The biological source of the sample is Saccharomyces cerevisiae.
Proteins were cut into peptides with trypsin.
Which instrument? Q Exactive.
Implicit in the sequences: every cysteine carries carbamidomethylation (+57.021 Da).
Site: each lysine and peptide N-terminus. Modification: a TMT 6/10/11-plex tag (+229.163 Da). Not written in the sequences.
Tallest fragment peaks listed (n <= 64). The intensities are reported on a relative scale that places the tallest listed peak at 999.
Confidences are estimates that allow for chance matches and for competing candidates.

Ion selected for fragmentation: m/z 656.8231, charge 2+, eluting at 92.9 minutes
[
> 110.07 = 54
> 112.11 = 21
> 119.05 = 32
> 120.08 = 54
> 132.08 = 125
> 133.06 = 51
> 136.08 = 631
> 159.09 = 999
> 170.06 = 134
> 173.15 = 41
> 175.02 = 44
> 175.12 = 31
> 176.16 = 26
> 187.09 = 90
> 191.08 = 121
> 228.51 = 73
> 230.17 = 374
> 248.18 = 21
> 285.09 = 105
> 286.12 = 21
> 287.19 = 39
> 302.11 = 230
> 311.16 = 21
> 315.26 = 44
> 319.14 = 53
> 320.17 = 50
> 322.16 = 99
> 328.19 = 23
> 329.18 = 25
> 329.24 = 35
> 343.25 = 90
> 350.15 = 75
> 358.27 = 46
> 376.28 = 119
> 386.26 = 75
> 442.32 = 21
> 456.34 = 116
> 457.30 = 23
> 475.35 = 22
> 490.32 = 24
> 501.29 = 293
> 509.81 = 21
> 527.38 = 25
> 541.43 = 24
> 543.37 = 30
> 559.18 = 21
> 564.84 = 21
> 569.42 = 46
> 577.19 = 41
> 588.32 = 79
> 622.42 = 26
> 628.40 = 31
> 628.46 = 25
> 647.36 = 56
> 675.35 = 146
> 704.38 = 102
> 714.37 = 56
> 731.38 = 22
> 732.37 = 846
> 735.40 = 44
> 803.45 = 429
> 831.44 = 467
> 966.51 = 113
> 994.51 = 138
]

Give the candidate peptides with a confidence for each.
- GVDSSGVYWN 0.99

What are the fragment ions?
y1 (133.06); y2 (319.14); b1 (287.19); b2 (386.26); b3 (501.29); b4 (588.32); b5 (675.35); b6 (732.37); b7 (831.44); b8 (994.51); y2-NH3 (302.11); b6-H2O (714.37); a2 (358.27); a5 (647.36); a6 (704.38); a7 (803.45); a8 (966.51); int. YW-CO (322.16); int. YW (350.15); immonium Y (136.08); immonium W (159.09); cleaved tag (230.17)

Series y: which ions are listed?
y1 and y2.